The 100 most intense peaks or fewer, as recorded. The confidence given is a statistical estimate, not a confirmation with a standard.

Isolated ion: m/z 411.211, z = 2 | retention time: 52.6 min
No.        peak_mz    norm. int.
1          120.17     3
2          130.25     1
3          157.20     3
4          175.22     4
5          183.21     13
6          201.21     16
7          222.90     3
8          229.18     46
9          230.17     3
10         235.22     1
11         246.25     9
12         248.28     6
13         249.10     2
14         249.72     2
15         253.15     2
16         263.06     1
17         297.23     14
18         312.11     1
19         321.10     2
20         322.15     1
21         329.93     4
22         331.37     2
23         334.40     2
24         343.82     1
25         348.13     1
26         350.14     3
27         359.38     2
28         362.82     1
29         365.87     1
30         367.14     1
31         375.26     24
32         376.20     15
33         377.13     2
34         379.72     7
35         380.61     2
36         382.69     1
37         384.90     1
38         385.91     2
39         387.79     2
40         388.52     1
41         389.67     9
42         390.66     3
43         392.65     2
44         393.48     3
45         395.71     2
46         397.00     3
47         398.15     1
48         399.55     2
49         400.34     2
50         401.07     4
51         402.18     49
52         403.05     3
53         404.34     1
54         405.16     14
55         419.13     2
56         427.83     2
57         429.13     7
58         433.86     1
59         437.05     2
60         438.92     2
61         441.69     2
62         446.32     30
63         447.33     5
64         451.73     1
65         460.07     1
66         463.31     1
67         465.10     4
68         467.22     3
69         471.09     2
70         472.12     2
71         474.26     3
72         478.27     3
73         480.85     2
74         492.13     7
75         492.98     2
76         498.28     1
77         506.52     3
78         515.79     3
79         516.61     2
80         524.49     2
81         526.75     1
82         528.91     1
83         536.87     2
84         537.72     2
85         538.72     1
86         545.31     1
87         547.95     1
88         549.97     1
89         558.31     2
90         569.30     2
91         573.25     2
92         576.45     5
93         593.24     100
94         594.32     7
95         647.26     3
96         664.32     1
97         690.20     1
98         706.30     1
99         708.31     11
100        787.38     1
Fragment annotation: 175.22 is y1+; 246.25 is y2+; 375.26 is y3+; 446.32 is y4+; 593.24 is y5+; 297.23 is y5++; 708.31 is y6+; 229.18 is b2+; 447.33 is b4+; 157.20 is y1-H2O+; 201.21 is a2+; 402.18 is prec-H2O++; 120.17 is imm(F); 594.32 is y5+ 13C
Ranked matches:
* LDFAEAR - very strong
Bonds covered: 6 of 6
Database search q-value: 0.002
Organism: Paratrimastix pyriformis
Measured neutral mass: 820.407 Da
Order not fixed by the main ion series: none

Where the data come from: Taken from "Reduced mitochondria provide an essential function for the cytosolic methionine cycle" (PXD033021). The material is from Paratrimastix pyriformis. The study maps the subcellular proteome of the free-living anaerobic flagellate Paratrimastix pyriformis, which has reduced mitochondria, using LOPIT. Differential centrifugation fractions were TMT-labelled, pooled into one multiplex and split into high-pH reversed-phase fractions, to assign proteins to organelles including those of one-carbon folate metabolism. Experimental condition: material: cells; tmt channels: differential centrifugation subcellular fractions (LOPIT). The enzyme used for digestion was trypsin. Instrument and fragmentation method: Orbitrap Fusion, CID. Fragment m/z values are accurate only to about 0.5.